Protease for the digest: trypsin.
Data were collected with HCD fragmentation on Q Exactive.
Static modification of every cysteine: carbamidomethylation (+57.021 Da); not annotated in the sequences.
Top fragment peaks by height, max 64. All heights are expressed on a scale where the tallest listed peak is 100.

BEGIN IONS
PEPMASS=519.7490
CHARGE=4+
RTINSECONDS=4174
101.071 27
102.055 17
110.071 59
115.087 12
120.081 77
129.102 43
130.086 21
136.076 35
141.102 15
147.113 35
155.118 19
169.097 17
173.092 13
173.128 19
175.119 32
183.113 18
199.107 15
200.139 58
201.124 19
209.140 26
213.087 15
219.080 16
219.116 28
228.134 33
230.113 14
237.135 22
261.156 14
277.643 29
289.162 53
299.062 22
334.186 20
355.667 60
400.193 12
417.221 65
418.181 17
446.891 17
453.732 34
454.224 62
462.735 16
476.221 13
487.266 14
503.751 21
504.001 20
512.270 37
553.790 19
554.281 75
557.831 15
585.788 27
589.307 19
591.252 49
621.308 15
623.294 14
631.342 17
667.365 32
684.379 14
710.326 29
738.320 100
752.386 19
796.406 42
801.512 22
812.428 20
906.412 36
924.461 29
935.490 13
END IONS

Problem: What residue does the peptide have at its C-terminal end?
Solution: R (arginine).

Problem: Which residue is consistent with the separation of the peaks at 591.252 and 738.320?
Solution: Gap: 147.068 | Match: phenylalanine (F) | Residue mass: 147.068

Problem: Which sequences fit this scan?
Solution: {"DGFRDFPAM(+15.99)VQELHQGGR": 0.99}

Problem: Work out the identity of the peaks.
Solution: 175.12 y1, 289.16 y3, 417.22 y4, 554.28 y5, 277.64 y5^2, 667.37 y6, 334.19 y6^2, 796.41 y7, 924.46 y8, 462.74 y8^2, 512.27 y9^2, 585.79 y10^2, 621.31 y11^2, 446.89 y12^3, 476.22 b4, 591.25 b5, 738.32 b6, 906.41 b8, 400.19 y4-NH3, 453.73 y8-H2O^2, 454.22 y8-NH3^2, 553.79 y10-CH4SO^2, 589.31 y11-CH4SO^2, 710.33 a6, 503.75 prec-CH4SO^4, 141.10 internal PA-CO, 169.10 internal PA, 200.14 internal VQ-CO, 219.08 internal AM(+15.99), 228.13 internal VQ, 101.07 imm. Q, 102.06 imm. E, 110.07 imm. H, 120.08 imm. F, 504.00 prec-CH4SO^4+i

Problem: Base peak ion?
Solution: The signal at m/z 738.320 corresponds to b6, namely the first 6 residues (DGFRDF), charge 1+.

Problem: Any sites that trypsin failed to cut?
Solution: 1, on the C-terminal side of R4.

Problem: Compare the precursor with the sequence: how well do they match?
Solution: Against the calculated m/z of 519.7484, the error is +1.2 ppm.

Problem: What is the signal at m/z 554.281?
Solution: m/z 554.281 is assigned as y5, that is, the last 5 residues (HQGGR), charge 1+.